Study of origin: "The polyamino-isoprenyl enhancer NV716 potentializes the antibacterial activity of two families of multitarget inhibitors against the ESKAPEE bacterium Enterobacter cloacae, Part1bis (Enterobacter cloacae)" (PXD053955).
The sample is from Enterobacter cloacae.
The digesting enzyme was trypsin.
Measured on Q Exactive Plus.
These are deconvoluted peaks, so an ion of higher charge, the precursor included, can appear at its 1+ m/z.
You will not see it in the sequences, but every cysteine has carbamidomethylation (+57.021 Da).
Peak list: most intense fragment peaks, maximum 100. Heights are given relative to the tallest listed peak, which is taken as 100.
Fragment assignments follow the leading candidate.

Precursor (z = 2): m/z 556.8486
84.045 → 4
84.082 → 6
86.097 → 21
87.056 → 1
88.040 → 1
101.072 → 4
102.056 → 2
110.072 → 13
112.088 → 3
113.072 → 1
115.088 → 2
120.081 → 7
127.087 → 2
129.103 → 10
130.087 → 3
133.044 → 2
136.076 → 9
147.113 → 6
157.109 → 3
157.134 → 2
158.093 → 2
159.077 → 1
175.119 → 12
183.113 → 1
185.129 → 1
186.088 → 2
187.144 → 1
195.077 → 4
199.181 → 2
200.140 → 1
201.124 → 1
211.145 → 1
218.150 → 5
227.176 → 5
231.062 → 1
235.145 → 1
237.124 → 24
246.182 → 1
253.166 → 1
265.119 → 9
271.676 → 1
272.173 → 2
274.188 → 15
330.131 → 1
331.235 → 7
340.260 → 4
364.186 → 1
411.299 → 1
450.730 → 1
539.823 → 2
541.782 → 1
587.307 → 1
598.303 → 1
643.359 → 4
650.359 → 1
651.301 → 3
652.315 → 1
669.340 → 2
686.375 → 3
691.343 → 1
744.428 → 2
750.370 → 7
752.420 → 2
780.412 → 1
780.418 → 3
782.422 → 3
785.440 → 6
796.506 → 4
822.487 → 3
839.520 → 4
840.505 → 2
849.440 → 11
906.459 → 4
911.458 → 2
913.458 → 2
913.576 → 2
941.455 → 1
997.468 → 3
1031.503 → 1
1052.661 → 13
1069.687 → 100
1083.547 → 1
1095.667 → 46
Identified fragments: {"86.097": "imm(L/I)", "274.188": "y2", "175.119": "y1", "839.520": "b7", "84.045": "imm(E-H2O)", "822.487": "b7-NH3", "157.109": "y1-H2O", "112.088": "imm(R-NH3)", "158.093": "y1-NH3", "102.056": "imm(E)", "744.428": "y6", "253.166": "b2-NH3"}
Rank 1: RLVLGK[Carbamyl]EVR
Reliability: unlikely
Measured neutral mass: 1111.683 Da